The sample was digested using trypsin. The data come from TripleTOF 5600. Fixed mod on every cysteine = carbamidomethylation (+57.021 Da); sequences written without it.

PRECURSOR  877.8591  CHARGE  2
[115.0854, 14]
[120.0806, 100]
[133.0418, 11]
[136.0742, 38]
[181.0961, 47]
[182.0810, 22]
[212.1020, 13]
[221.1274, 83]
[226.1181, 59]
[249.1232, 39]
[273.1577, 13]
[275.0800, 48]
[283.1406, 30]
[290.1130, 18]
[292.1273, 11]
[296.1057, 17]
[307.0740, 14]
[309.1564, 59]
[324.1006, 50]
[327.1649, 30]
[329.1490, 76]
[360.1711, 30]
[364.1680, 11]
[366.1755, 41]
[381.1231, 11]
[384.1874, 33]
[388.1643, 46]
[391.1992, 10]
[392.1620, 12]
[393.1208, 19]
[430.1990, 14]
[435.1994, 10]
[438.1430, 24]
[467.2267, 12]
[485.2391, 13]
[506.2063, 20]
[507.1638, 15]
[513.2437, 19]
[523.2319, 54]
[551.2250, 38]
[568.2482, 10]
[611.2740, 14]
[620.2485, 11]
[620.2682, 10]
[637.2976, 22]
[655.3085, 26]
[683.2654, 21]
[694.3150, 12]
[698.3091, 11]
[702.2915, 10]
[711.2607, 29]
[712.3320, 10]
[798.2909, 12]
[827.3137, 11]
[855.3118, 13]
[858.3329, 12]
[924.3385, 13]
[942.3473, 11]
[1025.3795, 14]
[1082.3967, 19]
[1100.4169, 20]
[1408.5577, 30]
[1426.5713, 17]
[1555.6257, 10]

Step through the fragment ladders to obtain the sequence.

Precursor neutral mass is 1753.704 Da (m/z 877.8591, charge state 2+).

Take water plus a proton (19.018) as the start and read the y series from the C-terminus:
y1 182.0810: +163.0632 = Y
y2 329.1490: +147.0680 = F
y3 430.1990: +101.0500 = T
y5 655.3085: +225.1095 = tentatively P + Q, order unknown
y6 712.3320: +57.0235 = G
Interval from the last y ion to the full peptide (MH+): 1042.38 = a gap, left open

Starting from a proton (1.007), the b series reads from the N-terminus:
b2 324.1006: +323.0933 = tentatively C(+57.02) + Y, order unknown
b3 381.1231: +57.0225 = G
b4 438.1430: +57.0199 = G
b5 551.2250: +113.0820 = L/I
b6 711.2607: +160.0357 = C(+57.02)
b7 798.2909: +87.0302 = S
b8 855.3118: +57.0209 = G
b9 942.3473: +87.0355 = S
b11 1100.4169: +158.0696 = tentatively A + S, or G + T, order unknown
b(n) 1426.5713: +326.1544 = a gap, left open
Step from the final b ion to the whole peptide (MH+ - H2O): 310.13 = tentatively F + Y, order unknown

Between the cleavages of b 942.3473 and y 712.3320, by the precursor mass: 101.04 = T

Sequence with mass gaps: [323.0933 Da]GGLCSGSTG[225.1095 Da]TFY. Leu and Ile weigh the same, so both are written L.

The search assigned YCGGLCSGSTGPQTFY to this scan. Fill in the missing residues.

323.0933 = YC(cam) (calculated 323.094)
225.1095 = PQ (calculated 225.111)
Total: 1753.708 Da calculated, 1753.704 Da from the precursor.

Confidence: 99%
Interpreted peaks: imm F (120.0806), imm C(cam) (133.0418), imm Y (136.0742), y1 (182.0810), int(TF-CO) (221.1274), int(PQ) (226.1181), int(TF) (249.1232), int(CGG) (275.0800), int(GPQ) (283.1406), a2 (296.1057), int(PQT-H2O) (309.1564), b2 (324.1006), int(PQT) (327.1649), y2 (329.1490), b3 (381.1231), int(TGPQ) (384.1874), int(CGGL) (388.1643), y3 (430.1990), b4 (438.1430), a5 (523.2319), b5 (551.2250), y5-H2O (637.2976), y5 (655.3085), a6 (683.2654), y6-H2O (694.3150), b6 (711.2607), y6 (712.3320), b7 (798.2909), a8 (827.3137), b8 (855.3118), b9-H2O (924.3385), b9 (942.3473), b10-H2O (1025.3795), b11-H2O (1082.3967), b11 (1100.4169), b14-H2O (1408.5577), b14 (1426.5713), b15-H2O (1555.6257)